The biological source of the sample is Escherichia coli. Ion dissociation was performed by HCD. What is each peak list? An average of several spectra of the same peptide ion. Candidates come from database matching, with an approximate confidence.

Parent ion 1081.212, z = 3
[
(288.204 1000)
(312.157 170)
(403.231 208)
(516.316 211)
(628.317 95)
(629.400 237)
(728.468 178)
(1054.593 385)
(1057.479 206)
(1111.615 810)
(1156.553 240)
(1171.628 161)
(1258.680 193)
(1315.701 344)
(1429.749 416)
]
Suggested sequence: EIAQQTEQEVVEVETVNGFGPNDVILDIR, probability 0.90
Elemental formula: C140H225N37O51; Monoisotopic mass: 3240.6150 Da; Protein match: tRNA sulfurtransferase (thiI, P77718); Protein's organism: Escherichia coli; Order not shown by the fragments: E1-E9, V11-V16, P21-D23, I28-R29
Annotation:
mz,ion
288.204,y2
403.231,y3
516.316,y4
629.400,y5
728.468,y6
1054.593,y9
1111.615,y10
1258.680,y11
1315.701,y12
1429.749,y13
1057.479,b9
1156.553,b10